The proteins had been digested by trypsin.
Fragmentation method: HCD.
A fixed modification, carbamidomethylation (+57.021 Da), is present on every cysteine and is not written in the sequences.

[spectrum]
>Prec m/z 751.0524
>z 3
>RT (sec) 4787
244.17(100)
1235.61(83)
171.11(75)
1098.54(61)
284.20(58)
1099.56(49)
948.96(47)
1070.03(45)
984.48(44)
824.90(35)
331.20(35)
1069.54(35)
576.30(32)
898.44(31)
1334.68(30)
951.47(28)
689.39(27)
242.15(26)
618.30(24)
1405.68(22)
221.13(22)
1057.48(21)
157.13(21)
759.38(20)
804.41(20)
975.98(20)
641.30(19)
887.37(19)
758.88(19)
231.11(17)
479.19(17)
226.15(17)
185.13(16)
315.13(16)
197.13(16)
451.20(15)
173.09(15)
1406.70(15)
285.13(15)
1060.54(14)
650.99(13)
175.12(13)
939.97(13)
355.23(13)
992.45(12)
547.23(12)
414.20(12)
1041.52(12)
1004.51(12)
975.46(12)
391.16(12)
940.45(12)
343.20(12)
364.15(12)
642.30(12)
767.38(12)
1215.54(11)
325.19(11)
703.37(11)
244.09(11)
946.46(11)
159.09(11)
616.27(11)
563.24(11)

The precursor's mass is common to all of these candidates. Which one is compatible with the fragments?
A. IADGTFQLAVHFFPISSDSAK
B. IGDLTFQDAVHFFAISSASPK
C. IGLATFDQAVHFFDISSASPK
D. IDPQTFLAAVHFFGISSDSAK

(C)
Compare the matched b and y ions: 9 for A, 8 for B, 21 for C and 1 for D.

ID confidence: almost certain
What each peak is: 244.17 is y2 +PK | 331.20 is y3 +S | 576.30 is y6 +SSA | 689.39 is y7 +I | 804.41 is y8 +D | 951.47 is y9 +F | 1098.54 is y10 +F | 1235.61 is y11 +H | 618.30 is y11++ | 1334.68 is y12 +V | 703.37 is y13++ +A | 767.38 is y14++ +Q | 824.90 is y15++ +D | 898.44 is y16++ +F | 948.96 is y17++ +T | 984.48 is y18++ +A | 1069.54 is y20++ +GL | 171.11 is b2 +IG | 284.20 is b3 +L | 355.23 is b4 +A | 1004.51 is b19++ | 226.15 is y2-H2O | 758.88 is y14-NH3++ | 939.97 is y17-H2O++ | 940.45 is y17-NH3++ | 975.46 is y18-H2O++ | 975.98 is y18-NH3++ | 1060.54 is y20-H2O++ | 157.13 is int LA-CO | 173.09 is int AT | 185.13 is int LA | 242.15 is int GLA | 244.09 is int DQ | 285.13 is int HF | 315.13 is int DQA | 343.20 is int GLAT | 364.15 is int TFD | 391.16 is int FDQ | 414.20 is int DQAV | 547.23 is int HFFD | 759.38 is y14-NH3++ isotope